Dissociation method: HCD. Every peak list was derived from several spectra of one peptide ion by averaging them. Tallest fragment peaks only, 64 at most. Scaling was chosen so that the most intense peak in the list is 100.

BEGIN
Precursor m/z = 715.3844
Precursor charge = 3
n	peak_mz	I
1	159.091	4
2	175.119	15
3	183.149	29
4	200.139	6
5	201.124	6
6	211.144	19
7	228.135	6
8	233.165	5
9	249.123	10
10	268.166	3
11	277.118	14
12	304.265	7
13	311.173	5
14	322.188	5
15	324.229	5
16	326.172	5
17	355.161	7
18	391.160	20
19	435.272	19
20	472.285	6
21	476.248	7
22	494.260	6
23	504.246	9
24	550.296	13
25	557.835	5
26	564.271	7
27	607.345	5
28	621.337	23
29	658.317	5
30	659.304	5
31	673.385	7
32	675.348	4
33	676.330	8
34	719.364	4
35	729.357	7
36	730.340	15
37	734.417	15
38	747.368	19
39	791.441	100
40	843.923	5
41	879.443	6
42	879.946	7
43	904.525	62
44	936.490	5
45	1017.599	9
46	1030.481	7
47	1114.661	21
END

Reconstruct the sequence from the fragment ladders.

The precursor sits at m/z 715.3844 with charge 3+, so the neutral mass is 2143.131 Da.

y series, C-terminal end first, starting from the mass of water plus a proton (19.018):
y1 175.119: +156.101 = R
y2 322.188: +147.069 = F
y3 435.272: +113.084 = L/I
y4 550.296: +115.024 = D
y5 621.337: +71.041 = A
y6 734.417: +113.080 = L/I
y7 791.441: +57.024 = G
y8 904.525: +113.084 = L/I
y9 1017.599: +113.074 = L/I
y10 1114.661: +97.062 = P
From: last y ion; to: whole peptide (MH+); difference: 1029.48 = a gap of unknown composition

The b series goes from the N-terminus, and its starting value is a proton (1.007):
b2 277.118: +276.111 = perhaps E + F (order unknown)
b3 391.160: +114.042 = N
b4 504.246: +113.086 = L/I
b6 676.330: +172.084 = perhaps A + T (order unknown)
b7 747.368: +71.038 = A
b? 1030.481: +283.113 = perhaps P + W (order unknown)

These singly charged ions give only part of the sequence: <gap 276.111>NL<gap 172.084>A<gap 283.113>PLLGLADLFR. Each L may be isoleucine.

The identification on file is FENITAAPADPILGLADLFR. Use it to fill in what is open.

Gap 276.111 -> FE (276.111)
Gap 172.084 -> TA (172.085)
Gap 283.113 -> PAD (283.117)
Peptide mass: 2143.131 Da (calculated).

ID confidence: 0.99
Assignments: y1 at 175.119 | internal PI-CO at 183.149 | internal NI-CO at 200.139 | internal PI at 211.144 | internal NI at 228.135 | a2 at 249.123 | b2 at 277.118 | y5^2 at 311.173 | y2 at 322.188 | internal PIL at 324.229 | internal DPI at 326.172 | internal APAD at 355.161 | b3 at 391.160 | y3 at 435.272 | a4 at 476.248 | internal PADPI at 494.260 | b4 at 504.246 | y4 at 550.296 | y10^2 at 557.835 | internal PADPIL at 607.345 | y5 at 621.337 | b6-H2O at 658.317 | b6-NH3 at 659.304 | b6 at 676.330 | a7 at 719.364 | b7-H2O at 729.357 | b7-NH3 at 730.340 | y6 at 734.417 | b7 at 747.368 | y7 at 791.441 | y8 at 904.525 | y9 at 1017.599 | b10 at 1030.481 | y10 at 1114.661